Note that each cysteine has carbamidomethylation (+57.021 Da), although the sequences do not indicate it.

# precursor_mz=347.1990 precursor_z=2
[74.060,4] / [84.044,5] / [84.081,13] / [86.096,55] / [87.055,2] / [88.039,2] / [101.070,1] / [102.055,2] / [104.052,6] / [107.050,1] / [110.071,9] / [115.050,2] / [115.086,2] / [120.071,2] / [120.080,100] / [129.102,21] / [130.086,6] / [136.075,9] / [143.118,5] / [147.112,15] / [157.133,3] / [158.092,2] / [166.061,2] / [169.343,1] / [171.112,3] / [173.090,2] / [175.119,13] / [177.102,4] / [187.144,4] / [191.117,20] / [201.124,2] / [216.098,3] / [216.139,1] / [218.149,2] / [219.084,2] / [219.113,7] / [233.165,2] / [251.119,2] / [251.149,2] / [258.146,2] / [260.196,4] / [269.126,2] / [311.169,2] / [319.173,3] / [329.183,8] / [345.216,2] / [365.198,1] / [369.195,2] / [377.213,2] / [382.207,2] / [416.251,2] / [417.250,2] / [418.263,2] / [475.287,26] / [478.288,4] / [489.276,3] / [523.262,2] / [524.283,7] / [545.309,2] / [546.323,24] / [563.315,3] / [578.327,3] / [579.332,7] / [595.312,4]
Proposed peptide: FAGASIK - confident
Elemental formula: C32H52N8O9 | Monoisotopic mass: 692.3857 Da | Precursor error: -3.3 ppm | Share of listed intensity explained: 66% | Bonds covered: 5 of 6 | Measured neutral mass: 692.383 Da
Fragment matches: 84.081 is K-NH3 immonium, 86.096 is L/I immonium, 120.080 is F immonium, 129.102 is y1-H2O, 130.086 is y1-NH3, 147.112 is y1, 191.117 is a2, 201.124 is y4-NH3++, 216.098 is int. GAS, 219.113 is b2, 260.196 is y2, 329.183 is int. GASI, 418.263 is y4, 475.287 is y5, 546.323 is y6

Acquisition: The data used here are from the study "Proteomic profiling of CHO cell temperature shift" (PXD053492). The origin of the sample is Cricetulus griseus. Cleavage enzyme: trypsin. MS2 spectra: HCD, acquired on Orbitrap Eclipse.